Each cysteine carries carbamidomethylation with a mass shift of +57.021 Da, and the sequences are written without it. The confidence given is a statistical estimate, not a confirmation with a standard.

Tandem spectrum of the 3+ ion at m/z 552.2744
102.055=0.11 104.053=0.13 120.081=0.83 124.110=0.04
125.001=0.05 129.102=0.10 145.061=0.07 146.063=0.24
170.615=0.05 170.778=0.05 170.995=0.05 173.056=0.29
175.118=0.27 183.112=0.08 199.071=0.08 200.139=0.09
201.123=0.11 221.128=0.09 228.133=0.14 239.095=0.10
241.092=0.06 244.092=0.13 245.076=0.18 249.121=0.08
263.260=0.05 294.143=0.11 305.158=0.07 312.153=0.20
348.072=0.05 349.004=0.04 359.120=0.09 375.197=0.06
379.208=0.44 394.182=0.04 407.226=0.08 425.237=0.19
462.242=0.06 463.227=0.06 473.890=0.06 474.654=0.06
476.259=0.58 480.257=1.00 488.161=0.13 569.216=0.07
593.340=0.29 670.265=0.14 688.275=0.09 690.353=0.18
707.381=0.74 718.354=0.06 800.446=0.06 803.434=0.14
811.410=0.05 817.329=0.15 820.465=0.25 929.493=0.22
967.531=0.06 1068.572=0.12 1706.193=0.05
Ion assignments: 175.118 -> y1 +R, 379.208 -> y3 +GF, 480.257 -> y4 +T, 593.340 -> y5 +I, 707.381 -> y6 +N, 820.465 -> y7 +L, 967.531 -> y8 +F, 1068.572 -> y9 +T, 173.056 -> b2 +DG, 244.092 -> b3 +A, 359.120 -> b4 +D, 488.161 -> b5 +E, 688.275 -> b7 +VT, 305.158 -> y2-NH3, 462.242 -> y4-H2O, 463.227 -> y4-NH3, 690.353 -> y6-NH3, 803.434 -> y7-NH3, 569.216 -> b6-H2O, 670.265 -> b7-H2O, 817.329 -> b8-H2O, 145.061 -> a2, 183.112 -> int(VT-H2O), 200.139 -> int(LN-CO), 201.123 -> int(VT), 221.128 -> int(TF-CO), 228.133 -> int(LN), 245.076 -> int(DE), 249.121 -> int(TF), 102.055 -> immonium E, 120.081 -> immonium F
Top candidate: DGADEVTFLNITGFR
Match probability: 99%
Modified residues: none
Formula: C73H111N19O25
Precursor error: +0.9 ppm
Protein: Imidazole glycerol phosphate synthase hisHF (AXG93_2175s1650, A0A176W7H7)
Position in protein: 339-353
Taxon: Marchantia polymorpha
Neutral mass: 1653.801 Da
Order not shown by the fragments: D1-G2, G13-F14

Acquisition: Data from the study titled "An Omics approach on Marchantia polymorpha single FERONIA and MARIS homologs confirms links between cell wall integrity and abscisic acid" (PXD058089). The sample comes from Marchantia polymorpha. Enzymatic digestion was performed using trypsin. Fragmentation was carried out by HCD, with Q Exactive Plus as the instrument.